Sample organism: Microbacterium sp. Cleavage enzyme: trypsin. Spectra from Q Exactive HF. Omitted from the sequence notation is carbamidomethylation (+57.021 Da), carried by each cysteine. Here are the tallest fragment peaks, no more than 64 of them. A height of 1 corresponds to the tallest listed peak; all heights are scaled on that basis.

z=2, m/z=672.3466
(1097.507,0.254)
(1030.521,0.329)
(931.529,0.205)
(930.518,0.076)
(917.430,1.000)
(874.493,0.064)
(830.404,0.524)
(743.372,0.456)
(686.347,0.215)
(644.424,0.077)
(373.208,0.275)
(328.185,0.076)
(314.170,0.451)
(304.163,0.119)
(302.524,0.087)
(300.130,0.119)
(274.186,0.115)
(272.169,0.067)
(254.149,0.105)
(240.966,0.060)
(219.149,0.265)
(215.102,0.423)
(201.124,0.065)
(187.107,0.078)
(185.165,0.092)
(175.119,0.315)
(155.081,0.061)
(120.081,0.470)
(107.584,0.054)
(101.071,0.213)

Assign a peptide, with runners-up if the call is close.
1) VDVLSSGPADEVR [99%]

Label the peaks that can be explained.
[(155.081, "int GP"), (175.119, "y1"), (187.107, "a2"), (201.124, "int LS"), (215.102, "b2"), (274.186, "y2"), (314.170, "b3"), (328.185, "int DVL"), (686.347, "y6"), (743.372, "y7"), (830.404, "y8"), (917.430, "y9"), (1030.521, "y10")]

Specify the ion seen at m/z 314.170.
The m/z 314.170 peak is b3, meaning the first 3 residues (VDV), charge 1+.

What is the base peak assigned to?
The peak at m/z 917.430 belongs to y9, i.e. the last 9 residues (SSGPADEVR), charge 1+.